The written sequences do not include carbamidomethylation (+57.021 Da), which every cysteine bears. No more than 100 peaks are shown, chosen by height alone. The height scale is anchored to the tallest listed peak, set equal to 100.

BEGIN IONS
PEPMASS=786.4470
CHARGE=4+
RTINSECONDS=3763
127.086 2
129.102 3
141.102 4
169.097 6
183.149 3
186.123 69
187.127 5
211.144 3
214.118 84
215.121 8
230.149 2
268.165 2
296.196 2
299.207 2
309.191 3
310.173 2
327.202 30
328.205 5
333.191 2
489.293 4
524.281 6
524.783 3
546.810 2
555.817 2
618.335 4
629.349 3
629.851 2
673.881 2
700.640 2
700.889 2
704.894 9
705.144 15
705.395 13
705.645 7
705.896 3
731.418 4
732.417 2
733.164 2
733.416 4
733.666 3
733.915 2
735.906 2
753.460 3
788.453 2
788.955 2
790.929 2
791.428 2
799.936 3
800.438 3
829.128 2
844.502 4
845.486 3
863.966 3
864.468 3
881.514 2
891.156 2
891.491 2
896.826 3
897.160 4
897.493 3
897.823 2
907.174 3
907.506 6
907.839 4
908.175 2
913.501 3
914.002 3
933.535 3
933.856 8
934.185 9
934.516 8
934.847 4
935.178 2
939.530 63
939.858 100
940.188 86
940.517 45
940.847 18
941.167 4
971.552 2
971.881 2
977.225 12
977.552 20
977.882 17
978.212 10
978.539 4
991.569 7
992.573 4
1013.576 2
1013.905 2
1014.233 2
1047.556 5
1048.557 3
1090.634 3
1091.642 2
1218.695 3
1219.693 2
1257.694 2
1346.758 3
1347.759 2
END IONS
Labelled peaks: y2 333.191; y3 489.293; y4 618.335; y5 731.418; y6 844.502; y7 991.569; y8 1090.634; y9 1218.695; y10 1346.758; y10++ 673.881; y12++ 788.453; y22+++ 907.174; y23+++ 939.530; y23++++ 704.894; y24+++ 977.225; y24++++ 733.164; b2 214.118; b3 327.202; y1-H2O 129.102; b3-H2O 309.191; b3-NH3 310.173; a2 186.123; a3 299.207; internal IP-CO 183.149; internal IP 211.144; internal TK 230.149; a2 13C 187.127; b2 13C 215.121; b3 13C 328.205; y23++++ 13C 705.144; y23++++ 13C2 705.395; y23++++ 13C3 705.645; y5 13C 732.417; y24++++ 13C 733.416; y24++++ 13C2 733.666; y24++++ 13C3 733.915; y12++ 13C 788.955; y22+++ 13C 907.506; y22+++ 13C2 907.839; y22+++ 13C3 908.175; y23+++ 13C 939.858; y23+++ 13C2 940.188; y23+++ 13C3 940.517; y24+++ 13C 977.552; y24+++ 13C2 977.882; y24+++ 13C3 978.212; y7 13C 992.573; y8 13C 1091.642; y9 13C 1219.693; y10 13C 1347.759
Best candidate: NVIPSVTRVLQQTMTKQQVFLLERWK
Estimated probability: 99%
Other candidates: n/a
Modifications: none | Chemical formula: C142H236N40O38S | Calculated monoisotopic mass: 3141.7485 Da | Matched intensity: 81% | Bond coverage: 13 of 25 | From protein: Mitochondrial genome maintenance exonuclease 1 (MGME1, Q9BQP7) | Organism: Homo sapiens | Order not fixed by the main ion series: N1-V2, S5-M14, T15-K16, W25-K26

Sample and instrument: Sample species: Homo sapiens. Proteolysis: trypsin. These are HCD spectra.